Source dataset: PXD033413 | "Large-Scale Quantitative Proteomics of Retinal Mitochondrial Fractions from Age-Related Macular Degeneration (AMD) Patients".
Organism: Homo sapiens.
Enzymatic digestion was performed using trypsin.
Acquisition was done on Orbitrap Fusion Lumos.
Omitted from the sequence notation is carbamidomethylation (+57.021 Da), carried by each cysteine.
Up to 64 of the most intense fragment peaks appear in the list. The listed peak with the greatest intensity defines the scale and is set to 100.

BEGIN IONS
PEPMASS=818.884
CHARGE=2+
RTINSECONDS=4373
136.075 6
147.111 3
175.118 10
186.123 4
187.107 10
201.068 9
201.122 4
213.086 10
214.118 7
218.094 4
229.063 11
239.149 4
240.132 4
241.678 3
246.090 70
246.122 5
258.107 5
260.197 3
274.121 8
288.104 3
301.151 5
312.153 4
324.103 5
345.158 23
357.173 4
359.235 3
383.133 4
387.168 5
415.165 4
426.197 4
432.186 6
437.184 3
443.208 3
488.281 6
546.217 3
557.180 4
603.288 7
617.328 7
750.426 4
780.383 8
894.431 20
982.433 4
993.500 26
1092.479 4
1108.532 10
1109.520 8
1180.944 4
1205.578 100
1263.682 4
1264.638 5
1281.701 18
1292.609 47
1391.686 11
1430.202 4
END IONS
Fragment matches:
175.118  y1 +R
359.235  y3 +LA
488.281  y4 +E
617.328  y5 +E
780.383  y6 +Y
894.431  y7 +N
993.500  y8 +V
1108.532  y9 +D
1205.578  y10 +P
603.288  y10(2+)
1292.609  y11 +S
1391.686  y12 +V
246.090  b2 +MN
345.158  b3 +V
432.186  b4 +S
229.063  b2-NH3
415.165  b4-NH3
218.094  a2
186.123  int(NV-CO)
187.107  int(VS)
213.086  int(PD)
214.118  int(NV)
301.151  int(NVS)
312.153  int(PDV)
426.197  int(PDVN)
136.075  imm. Y
What it could be:
#1 MNVSPDVNYEELAR	0.99
Chemical formula: C69H109N19O25S
Theoretical neutral mass: 1635.7563 Da
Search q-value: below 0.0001
Precursor neutral mass: 1635.753 Da
Order taken from the database: M1-N2, L12-A13